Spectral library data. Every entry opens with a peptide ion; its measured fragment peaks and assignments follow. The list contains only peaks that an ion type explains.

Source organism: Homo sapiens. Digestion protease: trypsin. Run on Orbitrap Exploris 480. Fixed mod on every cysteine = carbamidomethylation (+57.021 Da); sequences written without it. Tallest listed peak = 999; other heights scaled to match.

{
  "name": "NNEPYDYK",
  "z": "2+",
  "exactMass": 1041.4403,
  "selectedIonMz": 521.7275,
  "peaks": [[102.055, 130, "E immonium"], [129.102, 166, "y1-H2O"], [136.076, 323, "Y immonium"], [147.113, 150, "y1"], [212.067, 239, "b2-NH3"], [229.093, 336, "b2"], [310.176, 351, "y2"], [341.107, 161, "b3-NH3"], [358.135, 148, "b3"], [376.151, 151, "internal-PYD"], [425.204, 140, "y3"], [588.267, 137, "y4"], [685.320, 999, "y5"], [796.350, 161, "y6-H2O"], [814.361, 210, "y6"], [911.371, 130, "y7-NH3"]]
}
Chance of being right: 0.99

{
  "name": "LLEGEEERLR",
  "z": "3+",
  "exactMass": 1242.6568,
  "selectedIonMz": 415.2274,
  "peaks": [[102.055, 30, "E immonium"], [175.119, 54, "y1"], [199.181, 300, "a2"], [227.175, 76, "b2"], [287.178, 27, "y4++"], [351.700, 25, "y5++"], [444.731, 258, "y7++"], [500.247, 154, "y8-H2O++"], [509.252, 999, "y8++"], [565.794, 572, "y9++"], [871.427, 22, "y7-NH3"]]
}
Chance of being right: 0.99

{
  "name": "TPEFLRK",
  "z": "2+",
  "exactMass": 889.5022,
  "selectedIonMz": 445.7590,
  "peaks": [[102.055, 84, "E immonium"], [129.102, 113, "y1-H2O"], [130.086, 60, "y1-NH3"], [147.113, 106, "y1"], [171.113, 138, "a2"], [199.108, 148, "b2"], [337.701, 77, "y5-H2O++"], [395.235, 999, "y6++"], [416.297, 57, "y3"], [563.367, 238, "y4"], [692.411, 386, "y5"], [789.466, 127, "y6"]]
}
Chance of being right: 0.99